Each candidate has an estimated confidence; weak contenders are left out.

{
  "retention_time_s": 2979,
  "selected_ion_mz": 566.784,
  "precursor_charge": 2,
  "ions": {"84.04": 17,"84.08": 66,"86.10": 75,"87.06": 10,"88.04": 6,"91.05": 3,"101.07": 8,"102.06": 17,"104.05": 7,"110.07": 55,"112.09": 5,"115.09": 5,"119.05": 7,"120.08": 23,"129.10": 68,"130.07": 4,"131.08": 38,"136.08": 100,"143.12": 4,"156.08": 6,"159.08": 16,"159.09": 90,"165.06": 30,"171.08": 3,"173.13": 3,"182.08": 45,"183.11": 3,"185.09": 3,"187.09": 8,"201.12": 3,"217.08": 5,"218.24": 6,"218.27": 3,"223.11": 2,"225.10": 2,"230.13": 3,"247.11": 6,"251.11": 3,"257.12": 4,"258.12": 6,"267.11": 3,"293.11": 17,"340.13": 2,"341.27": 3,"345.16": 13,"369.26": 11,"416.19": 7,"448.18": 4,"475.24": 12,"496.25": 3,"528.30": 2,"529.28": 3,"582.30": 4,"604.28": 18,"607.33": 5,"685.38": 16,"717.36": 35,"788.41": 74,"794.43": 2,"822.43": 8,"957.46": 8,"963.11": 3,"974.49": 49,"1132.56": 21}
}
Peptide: SAWALRHEY
Confidence: 99%
PTMs: none; Intensity explained: 65%; Backbone bonds with an ion: 7 of 8; Measured neutral mass: 1131.553 Da; Residues whose order the peaks leave open: S1-A2
Marked peaks:
mz,ion
182.08,y1
448.18,y3
604.28,y4
717.36,y5
788.41,y6
974.49,y7
159.08,b2
345.16,b3
416.19,b4
529.28,b5
685.38,b6
822.43,b7
293.11,y2-18
957.46,y7-17
131.08,a2
230.13,internal-AW-28
258.12,internal-AW
267.11,internal-HE
86.10,imm. L/I
102.06,imm. E
110.07,imm. H
112.09,imm. R-17
136.08,imm. Y
159.09,imm. W

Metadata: organism=Homo sapiens. Experimental condition: extract: MHC class I immunoprecipitated peptides. Keep in mind that nobody digested this sample with a protease before measuring it. Acquisition was done on orbitrap.